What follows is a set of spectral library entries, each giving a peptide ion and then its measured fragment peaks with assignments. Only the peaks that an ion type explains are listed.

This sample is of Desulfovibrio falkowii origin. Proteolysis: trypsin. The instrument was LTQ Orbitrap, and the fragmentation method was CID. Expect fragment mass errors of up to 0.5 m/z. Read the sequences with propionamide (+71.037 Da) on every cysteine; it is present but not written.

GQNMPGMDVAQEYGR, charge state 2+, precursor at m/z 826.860
283.14: 21 "b3-NH3"
611.83: 20 "y11++"
723.23: 20 "y6"
913.32: 8 "b9-NH3"
983.29: 11 "b10-H2O"
1001.15: 11 "b10"
1112.40: 9 "b11-NH3"
1222.68: 100 "y11"
P(correct): 0.99

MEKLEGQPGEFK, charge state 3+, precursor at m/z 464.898
289.21: 13 "y5++"
294.19: 9 "y2"
399.84: 20 "b7-H2O++"
408.66: 44 "b7++"
446.16: 25 "y8++"
567.09: 15 "y10++"
577.37: 100 "y5"
578.45: 14 "y5 13C"
631.36: 38 "b5 or y11++"
816.56: 13 "b7"
P(correct): 0.99

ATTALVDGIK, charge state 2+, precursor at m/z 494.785
327.13: 21 "b4-H2O"
432.12: 24 "y4"
458.25: 40 "b5"
485.83: 100 "parent-H2O++"
531.23: 51 "y5"
557.11: 24 "b6"
715.25: 45 "y7"
816.46: 69 "y8"
842.16: 46 "b9"
P(correct): 0.99